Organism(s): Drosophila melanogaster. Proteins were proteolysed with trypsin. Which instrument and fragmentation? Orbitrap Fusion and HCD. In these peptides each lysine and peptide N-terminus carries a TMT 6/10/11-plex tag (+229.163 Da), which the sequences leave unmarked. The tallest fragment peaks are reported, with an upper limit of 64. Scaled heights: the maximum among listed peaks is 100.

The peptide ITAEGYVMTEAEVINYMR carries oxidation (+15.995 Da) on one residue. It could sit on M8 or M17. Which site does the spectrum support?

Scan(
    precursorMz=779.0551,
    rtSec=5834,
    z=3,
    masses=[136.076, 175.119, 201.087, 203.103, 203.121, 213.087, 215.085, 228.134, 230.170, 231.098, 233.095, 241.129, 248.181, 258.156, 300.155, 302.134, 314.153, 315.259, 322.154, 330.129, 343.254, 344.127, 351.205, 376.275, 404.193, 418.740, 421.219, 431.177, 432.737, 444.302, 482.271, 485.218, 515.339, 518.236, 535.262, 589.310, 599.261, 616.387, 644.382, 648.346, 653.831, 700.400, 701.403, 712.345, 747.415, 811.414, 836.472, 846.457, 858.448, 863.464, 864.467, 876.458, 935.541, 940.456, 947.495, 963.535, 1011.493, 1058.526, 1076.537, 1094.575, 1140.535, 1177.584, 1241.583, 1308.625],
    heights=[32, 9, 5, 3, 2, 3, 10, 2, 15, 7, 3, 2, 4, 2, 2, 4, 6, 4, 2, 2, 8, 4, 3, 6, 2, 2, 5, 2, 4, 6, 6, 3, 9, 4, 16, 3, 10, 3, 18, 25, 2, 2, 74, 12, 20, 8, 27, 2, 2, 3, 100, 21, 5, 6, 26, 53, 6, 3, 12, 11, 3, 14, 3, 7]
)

Modification at M17 explains y4 at 599.261, y5 at 712.345 and b8 at 1094.575; modification at M8 does not. The modified site is M17, giving ITAEGYVMTEAEVINYM(ox)R.

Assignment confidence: 99%
Peak labels: 136.076 is imm Y; 175.119 is y1; 201.087 is AE internal; 203.103 is TE-CO internal; 213.087 is TE-H2O internal; 215.085 is MT-H2O internal; 228.134 is IN internal; 230.170 is tag ion; 231.098 is TE internal; 233.095 is MT internal; 258.156 is y2-CH4SO; 300.155 is AEV internal; 302.134 is TAE internal; 315.259 is a1; 322.154 is y2; 330.129 is EAE internal; 343.254 is b1; 421.219 is y3-CH4SO; 431.177 is TEAE internal; 444.302 is b2; 485.218 is y3; 515.339 is b3; 535.262 is y4-CH4SO; 599.261 is y4; 616.387 is a4; 644.382 is b4; 648.346 is y5-CH4SO; 701.403 is b5; 712.345 is y5; 747.415 is y6-CH4SO; 811.414 is y6; 836.472 is a6; 846.457 is b6-H2O; 864.467 is b6; 876.458 is y7-CH4SO; 935.541 is a7; 940.456 is y7; 947.495 is y8-CH4SO; 963.535 is b7; 1011.493 is y8; 1076.537 is y9-CH4SO; 1094.575 is b8; 1140.535 is y9; 1177.584 is y10-CH4SO; 1241.583 is y10; 1308.625 is y11-CH4SO